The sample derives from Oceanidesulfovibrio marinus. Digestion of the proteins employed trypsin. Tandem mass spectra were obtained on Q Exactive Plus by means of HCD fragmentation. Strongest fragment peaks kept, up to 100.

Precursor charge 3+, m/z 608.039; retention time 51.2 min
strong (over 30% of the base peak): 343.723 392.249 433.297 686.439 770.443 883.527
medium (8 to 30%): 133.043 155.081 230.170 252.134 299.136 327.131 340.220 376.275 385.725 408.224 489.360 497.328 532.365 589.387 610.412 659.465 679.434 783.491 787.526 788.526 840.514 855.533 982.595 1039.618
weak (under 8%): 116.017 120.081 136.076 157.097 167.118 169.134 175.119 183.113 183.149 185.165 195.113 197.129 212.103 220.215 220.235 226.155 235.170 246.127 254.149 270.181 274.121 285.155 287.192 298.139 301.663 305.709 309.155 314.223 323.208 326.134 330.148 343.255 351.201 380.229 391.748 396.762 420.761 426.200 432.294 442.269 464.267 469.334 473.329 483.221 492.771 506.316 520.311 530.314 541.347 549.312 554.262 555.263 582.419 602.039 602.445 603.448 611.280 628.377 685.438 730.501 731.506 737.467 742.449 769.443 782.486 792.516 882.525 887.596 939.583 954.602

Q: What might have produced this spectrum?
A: [+229.1629]-GPILC[+57.0215]LVGPPGVGK[+229.1629]
Estimated confidence: 0.99
Alternative assignments: none

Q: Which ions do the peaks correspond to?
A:
392.25 → y6^2
686.44 → y5
433.30 → y2
770.44 → b5
883.53 → b6
343.72 → y5^2
840.51 → y7
1039.62 → b8
610.41 → b4
155.08 → internal GP
376.28 → y1
783.49 → y6
589.39 → y4
982.60 → b7
497.33 → b3
133.04 → Imm-C(cam)
230.17 → tag ion
532.37 → y3
855.53 → a6
408.22 → internal PPGVG
252.13 → internal GPP
420.76 → y7^2
309.16 → internal GPPG
742.45 → a5
351.20 → internal VGPP
469.33 → a3
254.15 → internal VGP
954.60 → a7
939.58 → y8
274.12 → internal LC[+57.0215]
582.42 → a4
287.19 → b1
157.10 → internal VG
195.11 → internal PP
270.18 → internal LVG
246.13 → internal LC[+57.0215]-CO
602.04 → p-H2O^3
167.12 → internal PP-CO

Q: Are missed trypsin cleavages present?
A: No missed cleavages.

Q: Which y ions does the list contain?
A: y1, y2, y3, y4, y5, y6, y7 and y8.

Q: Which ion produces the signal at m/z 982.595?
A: That's b7 at m/z 982.595, in other words the first 7 residues (GPILCLV), charge 1+.